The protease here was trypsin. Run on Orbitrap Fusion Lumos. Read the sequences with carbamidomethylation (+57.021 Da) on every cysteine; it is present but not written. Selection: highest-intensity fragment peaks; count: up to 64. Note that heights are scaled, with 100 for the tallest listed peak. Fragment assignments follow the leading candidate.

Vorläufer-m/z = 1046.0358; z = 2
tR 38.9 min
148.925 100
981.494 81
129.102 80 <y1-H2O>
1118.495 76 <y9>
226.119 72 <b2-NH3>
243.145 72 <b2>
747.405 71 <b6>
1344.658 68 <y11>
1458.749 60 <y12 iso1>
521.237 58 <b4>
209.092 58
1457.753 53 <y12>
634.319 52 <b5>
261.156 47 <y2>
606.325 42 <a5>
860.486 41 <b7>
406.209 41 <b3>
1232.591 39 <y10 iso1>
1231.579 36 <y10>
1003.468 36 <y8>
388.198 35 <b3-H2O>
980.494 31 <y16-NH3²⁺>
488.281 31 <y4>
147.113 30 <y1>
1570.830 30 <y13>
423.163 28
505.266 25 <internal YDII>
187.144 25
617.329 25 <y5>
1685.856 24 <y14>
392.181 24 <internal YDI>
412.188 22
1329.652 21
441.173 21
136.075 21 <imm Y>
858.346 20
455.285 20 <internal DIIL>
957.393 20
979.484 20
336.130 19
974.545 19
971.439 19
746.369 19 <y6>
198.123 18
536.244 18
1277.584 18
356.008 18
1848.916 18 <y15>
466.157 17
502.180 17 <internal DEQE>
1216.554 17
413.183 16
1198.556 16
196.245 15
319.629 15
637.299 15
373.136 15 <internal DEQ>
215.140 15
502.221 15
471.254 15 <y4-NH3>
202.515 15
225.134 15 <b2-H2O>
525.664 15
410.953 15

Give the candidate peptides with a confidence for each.
1. NKYDIILIDEQEENLNK (0.99)

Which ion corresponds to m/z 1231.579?
The signal at m/z 1231.579 is annotated y10: the last 10 residues (IDEQEENLNK), charge 1+.

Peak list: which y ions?
y1, y2, y4, y5, y6, y8, y9, y10, y11, y12, y13, y14 and y15.

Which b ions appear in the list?
b2, b3, b4, b5, b6 and b7.

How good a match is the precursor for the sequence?
Computed m/z 1046.0339, giving +1.9 ppm error.